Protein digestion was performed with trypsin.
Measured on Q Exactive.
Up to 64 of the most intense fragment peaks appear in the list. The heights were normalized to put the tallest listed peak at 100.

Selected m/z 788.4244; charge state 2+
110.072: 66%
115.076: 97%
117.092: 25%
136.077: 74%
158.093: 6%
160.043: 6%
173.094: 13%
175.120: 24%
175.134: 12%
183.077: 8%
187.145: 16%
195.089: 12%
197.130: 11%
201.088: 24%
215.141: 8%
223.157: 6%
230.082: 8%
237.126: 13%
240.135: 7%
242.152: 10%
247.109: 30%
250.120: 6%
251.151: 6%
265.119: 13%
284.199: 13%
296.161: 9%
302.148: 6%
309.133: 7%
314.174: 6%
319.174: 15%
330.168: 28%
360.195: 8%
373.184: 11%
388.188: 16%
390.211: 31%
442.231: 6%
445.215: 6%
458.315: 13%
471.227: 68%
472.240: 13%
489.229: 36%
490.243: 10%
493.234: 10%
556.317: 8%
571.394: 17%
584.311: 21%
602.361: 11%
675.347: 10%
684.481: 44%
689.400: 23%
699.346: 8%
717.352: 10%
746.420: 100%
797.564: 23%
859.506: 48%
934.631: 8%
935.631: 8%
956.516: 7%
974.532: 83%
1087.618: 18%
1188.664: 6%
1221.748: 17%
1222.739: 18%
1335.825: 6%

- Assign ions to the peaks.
  * 136.08 = Y immonium
* 158.09 = y1-NH3
* 175.12 = y1
* 187.15 = int. TL-CO
* 197.13 = a2
* 215.14 = int. TL
* 237.13 = int. YT-CO
* 247.11 = int. YT-H2O
* 265.12 = int. YT
* 284.20 = int. LVA
* 302.15 = y3-NH3
* 319.17 = y3
* 330.17 = int. TLD
* 360.20 = a3
* 373.18 = y4-NH3
* 388.19 = b3
* 390.21 = y4
* 471.23 = b4-H2O
* 493.23 = int. YTLD
* 584.31 = b5-H2O
* 602.36 = y6
* 689.40 = y7
* 717.35 = b6
* 746.42 = y8
* 859.51 = y9
* 956.52 = y10-H2O
* 974.53 = y10
* 1087.62 = y11
* 1188.66 = y12

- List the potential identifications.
  - (-17.03)-QLYTLDLGSLVAGSR	high

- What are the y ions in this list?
  y1, y3, y4, y6, y7, y8, y9, y10, y11 and y12.

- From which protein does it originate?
  ATP-dependent Clp protease ATP-binding subunit ClpC1 (clpC1, A0R574), residues 246 to 260.